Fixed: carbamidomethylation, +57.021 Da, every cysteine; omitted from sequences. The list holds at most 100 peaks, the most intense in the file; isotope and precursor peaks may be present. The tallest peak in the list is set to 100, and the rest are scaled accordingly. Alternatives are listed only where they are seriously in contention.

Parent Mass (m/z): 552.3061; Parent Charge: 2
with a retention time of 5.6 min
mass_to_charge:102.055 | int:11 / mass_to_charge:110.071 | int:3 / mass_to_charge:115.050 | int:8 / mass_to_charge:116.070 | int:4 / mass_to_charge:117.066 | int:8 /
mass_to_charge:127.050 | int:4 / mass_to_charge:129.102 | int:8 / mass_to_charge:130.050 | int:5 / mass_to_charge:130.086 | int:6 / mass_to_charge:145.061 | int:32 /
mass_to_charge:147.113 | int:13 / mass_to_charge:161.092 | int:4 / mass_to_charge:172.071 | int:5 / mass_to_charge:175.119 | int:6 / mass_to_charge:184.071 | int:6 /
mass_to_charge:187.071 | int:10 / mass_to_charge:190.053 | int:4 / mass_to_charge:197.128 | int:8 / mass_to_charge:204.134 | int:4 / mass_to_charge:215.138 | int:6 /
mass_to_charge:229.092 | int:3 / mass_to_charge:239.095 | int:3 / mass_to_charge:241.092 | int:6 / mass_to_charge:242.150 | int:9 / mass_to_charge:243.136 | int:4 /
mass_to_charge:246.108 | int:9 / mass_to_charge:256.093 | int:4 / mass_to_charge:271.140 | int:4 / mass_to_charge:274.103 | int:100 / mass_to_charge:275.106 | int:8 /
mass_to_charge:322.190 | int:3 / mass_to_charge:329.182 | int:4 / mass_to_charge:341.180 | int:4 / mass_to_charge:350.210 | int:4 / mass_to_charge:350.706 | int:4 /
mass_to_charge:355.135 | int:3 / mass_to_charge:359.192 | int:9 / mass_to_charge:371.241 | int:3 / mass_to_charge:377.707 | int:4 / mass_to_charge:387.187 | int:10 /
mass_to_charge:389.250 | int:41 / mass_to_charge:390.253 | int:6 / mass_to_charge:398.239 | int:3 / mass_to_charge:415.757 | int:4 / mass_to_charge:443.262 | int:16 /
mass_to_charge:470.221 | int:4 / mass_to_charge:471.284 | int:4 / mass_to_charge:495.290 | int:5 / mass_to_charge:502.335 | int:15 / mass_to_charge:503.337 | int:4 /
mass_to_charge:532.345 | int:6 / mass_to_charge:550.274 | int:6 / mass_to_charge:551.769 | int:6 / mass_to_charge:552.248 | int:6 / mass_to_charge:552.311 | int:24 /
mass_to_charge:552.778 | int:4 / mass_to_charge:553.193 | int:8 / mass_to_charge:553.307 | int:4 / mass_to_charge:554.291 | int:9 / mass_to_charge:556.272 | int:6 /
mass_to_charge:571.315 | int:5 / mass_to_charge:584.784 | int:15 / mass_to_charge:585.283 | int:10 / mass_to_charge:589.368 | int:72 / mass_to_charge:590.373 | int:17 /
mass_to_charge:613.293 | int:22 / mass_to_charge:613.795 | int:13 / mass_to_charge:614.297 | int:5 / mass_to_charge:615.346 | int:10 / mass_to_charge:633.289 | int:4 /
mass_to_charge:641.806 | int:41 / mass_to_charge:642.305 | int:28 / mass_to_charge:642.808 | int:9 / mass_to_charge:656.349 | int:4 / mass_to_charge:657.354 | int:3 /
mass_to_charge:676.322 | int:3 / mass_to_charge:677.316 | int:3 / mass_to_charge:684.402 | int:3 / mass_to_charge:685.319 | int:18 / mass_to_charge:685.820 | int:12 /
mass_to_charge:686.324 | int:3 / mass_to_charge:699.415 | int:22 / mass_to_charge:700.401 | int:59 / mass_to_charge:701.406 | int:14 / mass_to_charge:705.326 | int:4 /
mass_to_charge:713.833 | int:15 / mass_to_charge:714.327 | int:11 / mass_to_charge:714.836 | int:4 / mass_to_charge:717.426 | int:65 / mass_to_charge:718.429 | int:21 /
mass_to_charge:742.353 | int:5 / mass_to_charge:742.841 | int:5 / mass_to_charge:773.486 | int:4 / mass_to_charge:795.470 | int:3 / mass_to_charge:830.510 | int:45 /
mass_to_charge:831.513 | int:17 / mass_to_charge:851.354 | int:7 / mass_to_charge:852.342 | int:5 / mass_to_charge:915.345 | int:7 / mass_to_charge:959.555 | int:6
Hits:
1. SGEIQSLK[+114.0429]K: almost certain
Monoisotopic mass: 1102.5982 Da
Intensity explained: 60%
Backbone bonds with an ion: 7 of 8
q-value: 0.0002
Species: Mus musculus
Order not fixed by the main ion series: S1-G2
Matched peaks: 147.11: y1+, 389.25: y2+, 502.34: y3+, 589.37: y4+, 717.43: y5+, 830.51: y6+, 415.76: y6++, 959.56: y7+, 145.06: b2+, 274.10: b3+, 387.19: b4+, 129.10: y1-H2O+, 130.09: y1-NH3+, 371.24: y2-H2O+, 699.42: y5-H2O+, 700.40: y5-NH3+, 350.21: y5-H2O++, 350.71: y5-NH3++, 127.05: b2-H2O+, 256.09: b3-H2O+, 117.07: a2+, 246.11: a3+, 359.19: a4+, 187.07: int(GE), 215.14: int(EI-CO), 242.15: int(IQ), 243.14: int(EI), 329.18: int(IQS), 443.26: int(SLK[+114.0429]), 102.06: Imm-E, 275.11: b3+ 13C, 390.25: y2+ 13C, 503.34: y3+ 13C, 590.37: y4+ 13C, 701.41: y5-NH3+ 13C, 718.43: y5+ 13C, 831.51: y6+ 13C

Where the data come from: The biological source of the sample is Mus musculus. The peptides result from digestion with trypsin. MS/MS on Orbitrap Fusion, fragmentation by HCD.